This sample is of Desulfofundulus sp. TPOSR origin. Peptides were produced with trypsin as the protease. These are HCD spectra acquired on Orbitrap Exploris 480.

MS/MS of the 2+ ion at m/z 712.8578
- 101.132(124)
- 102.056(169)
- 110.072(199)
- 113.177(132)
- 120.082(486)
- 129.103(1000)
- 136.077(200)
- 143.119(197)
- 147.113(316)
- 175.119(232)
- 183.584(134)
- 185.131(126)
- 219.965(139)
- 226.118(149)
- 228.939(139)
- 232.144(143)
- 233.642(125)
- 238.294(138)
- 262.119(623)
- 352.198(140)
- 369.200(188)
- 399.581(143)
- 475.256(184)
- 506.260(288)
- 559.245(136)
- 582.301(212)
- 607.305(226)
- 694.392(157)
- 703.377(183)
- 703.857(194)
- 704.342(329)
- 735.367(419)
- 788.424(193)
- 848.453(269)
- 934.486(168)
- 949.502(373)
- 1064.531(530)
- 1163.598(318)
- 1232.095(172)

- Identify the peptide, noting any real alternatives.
  FNVDTIQTHHGR
Certainty: confident

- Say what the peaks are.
  262.119 → b2
1064.531 → y9
120.082 → Imm-F
735.367 → y6
949.502 → y8
704.342 → parent-NH3++
1163.598 → y10
506.260 → y4
848.453 → y7
175.119 → y1
607.305 → y5
582.301 → y10++
110.072 → Imm-H
703.857 → parent-H2O++
369.200 → y3
475.256 → y8++
232.144 → y2

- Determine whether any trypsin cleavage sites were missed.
  None present.

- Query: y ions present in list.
  y1, y2, y3, y4, y5, y6, y7, y8, y9 and y10.

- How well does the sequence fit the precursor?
  Calculation gives m/z 712.8551, hence an error of +3.8 ppm.

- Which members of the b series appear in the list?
  b2.